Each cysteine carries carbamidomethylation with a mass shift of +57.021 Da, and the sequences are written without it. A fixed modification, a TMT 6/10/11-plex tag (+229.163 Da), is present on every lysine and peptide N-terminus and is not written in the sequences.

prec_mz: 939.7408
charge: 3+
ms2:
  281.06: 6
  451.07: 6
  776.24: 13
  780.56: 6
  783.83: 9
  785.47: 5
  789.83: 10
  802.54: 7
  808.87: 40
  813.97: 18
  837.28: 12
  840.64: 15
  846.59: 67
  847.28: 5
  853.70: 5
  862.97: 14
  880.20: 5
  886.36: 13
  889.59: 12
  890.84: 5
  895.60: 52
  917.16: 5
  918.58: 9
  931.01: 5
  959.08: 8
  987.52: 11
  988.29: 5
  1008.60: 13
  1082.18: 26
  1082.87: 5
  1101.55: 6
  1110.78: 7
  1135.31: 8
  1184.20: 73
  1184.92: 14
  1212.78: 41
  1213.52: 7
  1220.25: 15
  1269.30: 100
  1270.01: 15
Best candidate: VEAKEES[+79.9663]EESDEDM[+15.9949]GFGLFD, low or VEAKEESEES[+79.9663]DEDM[+15.9949]GFGLFD, low
Measured neutral mass: 2816.201 Da
Assigned peaks (top candidate):
281.06	y2
451.07	y4
785.47	b9++
802.54	y7
886.36	b11++
987.52	a5
1008.60	b13++
1082.18	b14++
1101.55	b15-H2O++
1110.78	b15++
1135.31	b16-H3PO4++
1184.20	b16++
1212.78	b17++
1213.52	b7-H3PO4
1220.25	b18-H3PO4++
1269.30	b18++

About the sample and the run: The sample under study is from Homo sapiens. Conditions of this sample: material: liver biopsy; clinical group: chronic hepatitis C virus infection; treatment: before and after direct-acting antiviral therapy mixed in TMT plex. MS/MS acquired on Orbitrap Fusion. Low-resolution MS/MS; allow 0.5 m/z on fragment masses.